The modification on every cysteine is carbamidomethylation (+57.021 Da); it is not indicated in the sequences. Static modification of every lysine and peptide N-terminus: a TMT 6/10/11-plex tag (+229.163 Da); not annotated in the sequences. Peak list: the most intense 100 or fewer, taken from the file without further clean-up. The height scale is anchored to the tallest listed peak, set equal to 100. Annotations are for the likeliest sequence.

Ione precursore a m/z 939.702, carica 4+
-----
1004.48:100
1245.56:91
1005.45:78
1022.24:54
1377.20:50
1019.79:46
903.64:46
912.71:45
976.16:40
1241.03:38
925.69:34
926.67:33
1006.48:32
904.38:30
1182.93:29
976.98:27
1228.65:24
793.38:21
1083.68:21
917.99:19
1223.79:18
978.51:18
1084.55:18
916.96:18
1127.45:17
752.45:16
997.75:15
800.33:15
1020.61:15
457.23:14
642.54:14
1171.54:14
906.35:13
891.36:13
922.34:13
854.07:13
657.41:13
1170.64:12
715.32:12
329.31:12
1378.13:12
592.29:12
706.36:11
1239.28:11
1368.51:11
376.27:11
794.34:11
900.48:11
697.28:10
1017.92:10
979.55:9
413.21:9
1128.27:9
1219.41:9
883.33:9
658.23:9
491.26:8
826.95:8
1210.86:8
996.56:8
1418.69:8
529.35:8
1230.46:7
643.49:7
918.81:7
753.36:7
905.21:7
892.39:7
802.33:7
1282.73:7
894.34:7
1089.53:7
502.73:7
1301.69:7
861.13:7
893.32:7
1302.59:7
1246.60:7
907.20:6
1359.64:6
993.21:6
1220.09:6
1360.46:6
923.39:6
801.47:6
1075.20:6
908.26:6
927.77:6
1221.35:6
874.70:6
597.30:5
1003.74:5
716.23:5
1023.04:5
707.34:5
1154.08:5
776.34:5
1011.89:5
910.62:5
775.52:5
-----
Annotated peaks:
376.27 y(1) +K
491.26 y(2) +D
592.29 y(3) +T
706.36 y(4) +N
793.38 y(5) +S
978.51 y(7) +GQ
597.30 y(9)^2 +SQ
925.69 y(15)^2
976.16 y(16)^2 +T
1019.79 y(17)^2 +S
1083.68 y(18)^2 +Q
1127.45 y(19)^2 +S
529.35 b(3) +EAV
891.36 b(6) +SDC
1004.48 b(7) +I
1301.69 b(10) +PSL
903.64 b(15)^2
1089.53 y(8)-17
1170.64 y(20)^2 or b(9)-18
707.34 y(4) isotope
794.34 y(5) isotope
892.39 b(6) isotope
979.55 y(7) isotope
1005.45 b(7) isotope
1302.59 b(10) isotope
Best hit: EAVSDCIPSLDSSQSTPTEELSSQGQSNTDK - 99%
PTMs: only the fixed ones
Calculated monoisotopic mass: 3754.7733 Da
Explained intensity: 35%
Backbone bonds with an ion: 16 of 30
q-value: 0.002
Protein match: Ligand-dependent nuclear receptor corepressor-like protein (LCORL, Q8N3X6)
Neutral mass: 3754.779 Da
Order not shown by the fragments: E1-V3, S4-C6, P8-L10, D11-S12, P17-S22, S23-Q24, G25-Q26

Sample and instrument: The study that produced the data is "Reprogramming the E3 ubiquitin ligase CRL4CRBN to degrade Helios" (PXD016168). Source organism: Homo sapiens. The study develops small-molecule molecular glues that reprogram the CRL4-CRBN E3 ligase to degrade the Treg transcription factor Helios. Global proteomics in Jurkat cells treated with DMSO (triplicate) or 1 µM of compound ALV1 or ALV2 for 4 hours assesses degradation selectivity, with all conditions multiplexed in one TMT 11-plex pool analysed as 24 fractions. Experimental condition: run type: fraction series; strain: Jurkat; material: cells; health: T-cell acute lymphoblastic leukemia cell line; time: 4 hours; tmt channels: vehicle (DMSO) x3, ALV1 1 µM, ALV2 1 µM; fraction: 6. For digestion, trypsin was used. Spectra were recorded on Orbitrap Fusion Lumos using CID fragmentation. MS2 resolution: low (0.5 m/z tolerance).